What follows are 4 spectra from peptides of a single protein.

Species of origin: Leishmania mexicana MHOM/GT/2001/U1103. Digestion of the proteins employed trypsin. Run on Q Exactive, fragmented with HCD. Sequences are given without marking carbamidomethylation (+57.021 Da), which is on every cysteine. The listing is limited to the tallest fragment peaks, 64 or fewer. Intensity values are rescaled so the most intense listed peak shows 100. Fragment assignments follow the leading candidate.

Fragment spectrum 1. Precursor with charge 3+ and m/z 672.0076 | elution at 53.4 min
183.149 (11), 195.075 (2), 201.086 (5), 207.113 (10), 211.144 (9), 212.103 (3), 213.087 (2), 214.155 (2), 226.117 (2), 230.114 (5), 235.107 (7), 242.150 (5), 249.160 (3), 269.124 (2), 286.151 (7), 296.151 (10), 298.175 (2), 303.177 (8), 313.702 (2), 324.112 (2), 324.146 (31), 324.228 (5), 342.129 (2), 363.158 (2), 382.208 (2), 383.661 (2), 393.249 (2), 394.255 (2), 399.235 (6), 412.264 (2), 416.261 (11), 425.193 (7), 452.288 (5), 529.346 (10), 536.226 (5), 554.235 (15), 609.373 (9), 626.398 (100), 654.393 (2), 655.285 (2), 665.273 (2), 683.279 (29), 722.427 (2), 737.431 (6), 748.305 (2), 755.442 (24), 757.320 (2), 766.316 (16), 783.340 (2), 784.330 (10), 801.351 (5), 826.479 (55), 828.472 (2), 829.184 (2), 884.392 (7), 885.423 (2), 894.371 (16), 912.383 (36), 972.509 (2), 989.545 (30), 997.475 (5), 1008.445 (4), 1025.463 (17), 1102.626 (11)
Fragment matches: 303.177 is y2, 416.261 is y3, 529.346 is y4, 626.398 is y5, 313.702 is y5^2+, 755.442 is y6, 826.479 is y7, 989.545 is y8, 1102.626 is y9, 324.146 is b2, 425.193 is b3, 554.235 is b4, 683.279 is b5, 784.330 is b6, 912.383 is b7, 1025.463 is b8, 286.151 is y2-NH3, 399.235 is y3-NH3, 609.373 is y5-NH3, 737.431 is y6-H2O, 972.509 is y8-NH3, 536.226 is b4-H2O, 665.273 is b5-H2O, 766.316 is b6-H2O, 383.661 is b6-H2O^2+, 894.371 is b7-H2O, 1008.445 is b8-NH3, 296.151 is a2, 655.285 is a5, 884.392 is a7, 997.475 is a8, 183.149 is PL-CO internal, 201.086 is AE internal, 207.113 is YA-CO internal, 211.144 is PL internal, 212.103 is TQ-H2O internal, 214.155 is QL-CO internal, 230.114 is TQ internal, 235.107 is YA internal, 242.150 is QL internal, 324.228 is PLL internal, 452.288 is PLLQ internal
Proposed peptides:
* HWTEETQLYAEPLLQR	99%

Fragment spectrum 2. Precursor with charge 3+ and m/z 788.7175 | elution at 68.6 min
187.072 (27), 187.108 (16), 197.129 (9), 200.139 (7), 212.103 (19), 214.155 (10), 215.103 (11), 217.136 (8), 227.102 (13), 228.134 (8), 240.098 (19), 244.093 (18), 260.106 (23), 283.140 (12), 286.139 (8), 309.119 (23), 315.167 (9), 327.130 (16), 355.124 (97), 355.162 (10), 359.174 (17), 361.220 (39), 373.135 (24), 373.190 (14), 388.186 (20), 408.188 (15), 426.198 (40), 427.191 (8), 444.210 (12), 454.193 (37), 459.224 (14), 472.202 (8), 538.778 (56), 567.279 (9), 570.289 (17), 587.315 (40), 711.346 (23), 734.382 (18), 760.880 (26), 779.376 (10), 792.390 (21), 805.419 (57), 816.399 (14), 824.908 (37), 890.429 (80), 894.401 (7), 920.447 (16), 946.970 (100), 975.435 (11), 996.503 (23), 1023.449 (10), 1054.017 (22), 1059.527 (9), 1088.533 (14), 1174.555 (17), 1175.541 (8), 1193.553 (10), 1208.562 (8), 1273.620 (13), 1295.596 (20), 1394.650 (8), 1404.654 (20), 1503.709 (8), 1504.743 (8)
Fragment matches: 361.220 is y3, 587.315 is y5, 734.382 is y6, 805.419 is y7, 920.447 is y8, 538.778 is y9^2+, 711.346 is y12^2+, 760.880 is y13^2+, 824.908 is y14^2+, 890.429 is y15^2+, 946.970 is y16^2+, 996.503 is y17^2+, 1054.017 is y18^2+, 187.072 is b2, 373.135 is b4, 472.202 is b5, 570.289 is y5-NH3, 1059.527 is y9-NH3, 1174.555 is y10-NH3, 1273.620 is y11-NH3, 1404.654 is y12-NH3, 816.399 is y14-NH3^2+, 240.098 is b3-H2O, 355.124 is b4-H2O, 454.193 is b5-H2O, 567.279 is b6-H2O, 444.210 is a5, 187.108 is SV internal, 200.139 is QV-CO internal, 215.103 is DV internal, 227.102 is PE internal, 228.134 is QV internal, 244.093 is GAD internal, 260.106 is MQ internal, 286.139 is ADV internal, 359.174 is MQV internal, 373.190 is LMQ internal, 459.224 is DVLM internal
Proposed peptides:
* EGADVLMQVMVDRDAFPESVR	99%

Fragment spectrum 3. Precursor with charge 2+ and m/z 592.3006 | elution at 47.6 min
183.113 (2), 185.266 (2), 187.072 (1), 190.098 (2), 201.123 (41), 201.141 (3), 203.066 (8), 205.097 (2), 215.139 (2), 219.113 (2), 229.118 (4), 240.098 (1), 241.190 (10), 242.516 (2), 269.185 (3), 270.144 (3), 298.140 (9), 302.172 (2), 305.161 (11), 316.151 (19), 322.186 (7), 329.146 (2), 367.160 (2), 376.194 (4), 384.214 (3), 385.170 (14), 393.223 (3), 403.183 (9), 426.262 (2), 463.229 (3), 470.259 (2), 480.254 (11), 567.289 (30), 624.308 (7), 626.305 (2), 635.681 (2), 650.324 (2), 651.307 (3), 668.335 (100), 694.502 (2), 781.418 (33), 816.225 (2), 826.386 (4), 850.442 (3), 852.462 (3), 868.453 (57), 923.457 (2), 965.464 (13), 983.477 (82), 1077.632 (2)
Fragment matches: 322.186 is y2, 393.223 is y3, 480.254 is y4, 567.289 is y5, 668.335 is y6, 781.418 is y7, 868.453 is y8, 983.477 is y9, 201.123 is b2, 316.151 is b3, 403.183 is b4, 305.161 is y2-NH3, 376.194 is y3-NH3, 463.229 is y4-NH3, 650.324 is y6-H2O, 651.307 is y6-NH3, 850.442 is y8-H2O, 965.464 is y9-H2O, 183.113 is b2-H2O, 298.140 is b3-H2O, 385.170 is b4-H2O, 203.066 is DS internal, 215.139 is LT internal, 219.113 is AF internal, 229.118 is LD internal, 302.172 is SLT internal
Proposed peptides:
* SLDSLTSSAFR	99%

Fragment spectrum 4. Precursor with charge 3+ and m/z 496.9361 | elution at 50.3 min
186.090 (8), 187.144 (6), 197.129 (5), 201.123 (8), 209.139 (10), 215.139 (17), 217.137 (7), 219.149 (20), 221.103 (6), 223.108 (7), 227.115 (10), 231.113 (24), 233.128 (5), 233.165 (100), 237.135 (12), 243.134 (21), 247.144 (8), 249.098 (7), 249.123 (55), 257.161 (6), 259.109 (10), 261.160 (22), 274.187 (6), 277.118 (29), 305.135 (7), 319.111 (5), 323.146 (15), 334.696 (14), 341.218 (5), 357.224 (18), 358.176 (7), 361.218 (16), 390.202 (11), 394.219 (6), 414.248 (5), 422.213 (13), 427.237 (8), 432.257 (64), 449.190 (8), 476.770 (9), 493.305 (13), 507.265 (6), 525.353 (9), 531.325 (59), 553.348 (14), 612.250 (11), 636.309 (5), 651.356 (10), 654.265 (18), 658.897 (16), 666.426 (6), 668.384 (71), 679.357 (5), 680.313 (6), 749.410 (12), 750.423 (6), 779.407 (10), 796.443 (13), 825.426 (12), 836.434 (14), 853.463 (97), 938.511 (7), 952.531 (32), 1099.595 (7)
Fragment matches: 274.187 is y2, 361.218 is y3, 432.257 is y4, 531.325 is y5, 668.384 is y6, 334.696 is y6^2+, 796.443 is y7, 853.463 is y8, 427.237 is y8^2+, 952.531 is y9, 476.770 is y9^2+, 1099.595 is y10, 261.160 is b2, 390.202 is b3, 257.161 is y2-NH3, 414.248 is y4-H2O, 651.356 is y6-NH3, 836.434 is y8-NH3, 233.165 is a2, 209.139 is HV-CO internal, 215.139 is LE-CO internal, 219.149 is FV-CO internal, 237.135 is HV internal, 243.134 is LE internal, 247.144 is FV internal, 249.123 is EF-CO internal, 259.109 is EF-H2O internal, 277.118 is EF internal, 323.146 is GQH internal, 422.213 is VGQH internal
Proposed peptides:
* FLEFVGQHVASVR	99%

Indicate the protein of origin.
Uncharacterized protein (LMXM_22_0300, E9AVL4).

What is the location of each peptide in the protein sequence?
FLEFVGQHVASVR (105-117), EGADVLMQVMVDRDAFPESVR (169-189), SLDSLTSSAFR (195-205), HWTEETQLYAEPLLQR (250-265).

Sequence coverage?
The peptides include 61 of the 562 residues of the protein (11%).